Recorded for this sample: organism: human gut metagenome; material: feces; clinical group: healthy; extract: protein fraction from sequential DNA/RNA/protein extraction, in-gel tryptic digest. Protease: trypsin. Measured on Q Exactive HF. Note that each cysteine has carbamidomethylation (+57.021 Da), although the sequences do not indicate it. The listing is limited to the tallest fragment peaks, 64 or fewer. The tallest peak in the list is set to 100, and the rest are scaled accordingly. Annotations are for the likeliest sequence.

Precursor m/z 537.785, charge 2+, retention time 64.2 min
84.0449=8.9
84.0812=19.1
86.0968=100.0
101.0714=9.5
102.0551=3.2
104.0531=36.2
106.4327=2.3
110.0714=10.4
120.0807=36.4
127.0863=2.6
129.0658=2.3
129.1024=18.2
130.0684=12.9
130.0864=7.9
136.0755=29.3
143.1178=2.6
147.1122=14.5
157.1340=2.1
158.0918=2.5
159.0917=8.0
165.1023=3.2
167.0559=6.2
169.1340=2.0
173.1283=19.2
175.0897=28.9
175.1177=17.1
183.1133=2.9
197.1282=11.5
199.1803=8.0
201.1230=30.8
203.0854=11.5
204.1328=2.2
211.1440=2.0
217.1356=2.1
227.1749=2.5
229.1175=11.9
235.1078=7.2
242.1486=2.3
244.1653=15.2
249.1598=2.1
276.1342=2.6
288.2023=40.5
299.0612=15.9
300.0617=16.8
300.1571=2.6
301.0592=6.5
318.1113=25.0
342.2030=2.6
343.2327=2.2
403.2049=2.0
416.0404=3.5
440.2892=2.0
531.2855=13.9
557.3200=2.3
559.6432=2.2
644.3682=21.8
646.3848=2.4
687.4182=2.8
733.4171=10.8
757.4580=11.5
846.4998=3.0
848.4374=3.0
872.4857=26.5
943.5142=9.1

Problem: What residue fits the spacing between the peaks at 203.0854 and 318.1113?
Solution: The peaks are 115.0259 apart, matching aspartate (D) with residue mass 115.0269.

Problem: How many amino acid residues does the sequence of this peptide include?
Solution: It has 9 residues.

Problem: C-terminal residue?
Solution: R, that is, arginine.

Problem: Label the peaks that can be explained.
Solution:
84.0449	Q-NH3 immonium
86.0968	L/I immonium
101.0714	Q immonium
104.0531	M immonium
158.0918	y1-NH3
175.0897	a2
175.1177	y1
199.1803	int(IL-CO)
201.1230	int(DI-CO)
203.0854	b2
227.1749	int(IL)
229.1175	int(DI)
242.1486	int(LQ)
288.2023	y2
300.1571	int(ADI)
318.1113	b3
342.2030	int(DIL)
531.2855	y4
644.3682	y5
757.4580	y6
872.4857	y7
943.5142	y8

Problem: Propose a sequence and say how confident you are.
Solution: MADILQDIR
ID confidence: 99%

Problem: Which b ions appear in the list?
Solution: b2 and b3.

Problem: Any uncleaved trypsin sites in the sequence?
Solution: The peptide contains none.